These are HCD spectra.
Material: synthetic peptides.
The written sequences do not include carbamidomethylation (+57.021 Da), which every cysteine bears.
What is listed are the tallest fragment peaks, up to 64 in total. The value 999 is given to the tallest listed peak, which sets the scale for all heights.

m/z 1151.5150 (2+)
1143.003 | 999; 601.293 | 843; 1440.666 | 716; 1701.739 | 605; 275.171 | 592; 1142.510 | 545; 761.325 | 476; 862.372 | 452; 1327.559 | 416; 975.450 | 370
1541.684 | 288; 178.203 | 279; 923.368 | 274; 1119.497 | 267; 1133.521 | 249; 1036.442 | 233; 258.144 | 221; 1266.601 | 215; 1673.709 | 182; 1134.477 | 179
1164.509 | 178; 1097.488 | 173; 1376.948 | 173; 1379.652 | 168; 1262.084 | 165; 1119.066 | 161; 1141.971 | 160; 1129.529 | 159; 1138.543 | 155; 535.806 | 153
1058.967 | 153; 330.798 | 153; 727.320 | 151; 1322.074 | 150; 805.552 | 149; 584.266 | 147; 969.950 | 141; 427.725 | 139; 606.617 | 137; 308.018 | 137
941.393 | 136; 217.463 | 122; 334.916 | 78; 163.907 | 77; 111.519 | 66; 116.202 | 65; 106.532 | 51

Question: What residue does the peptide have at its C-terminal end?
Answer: That is lysine (K).

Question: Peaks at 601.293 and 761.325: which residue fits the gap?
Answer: Measured gap 160.032 versus residue mass 160.031: a match to cysteine (C) with carbamidomethylation.

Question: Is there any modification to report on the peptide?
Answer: No.

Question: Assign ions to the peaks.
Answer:
258.144  y2-NH3
275.171  y2
584.266  y5-NH3
601.293  y5
761.325  y6
862.372  y7
923.368  b7
969.950  y15-H2O²⁺
975.450  y8
1036.442  b8
1058.967  y16²⁺
1142.510  parent-H2O²⁺
1143.003  parent-NH3²⁺
1164.509  b9
1266.601  y10
1327.559  b10
1379.652  y11
1440.666  b11
1541.684  b12
1701.739  b13

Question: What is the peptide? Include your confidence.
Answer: NACREYEIQYLTCPNDQK
Estimated confidence: 99%

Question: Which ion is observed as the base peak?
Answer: Assignment for m/z 1143.003: parent-NH3²⁺, i.e. the whole peptide after loss of ammonia.

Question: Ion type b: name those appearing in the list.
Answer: b7, b8, b9, b10, b11, b12 and b13.

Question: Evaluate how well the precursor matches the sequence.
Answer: Theoretical m/z = 1151.5150, thus error = 0.0 ppm.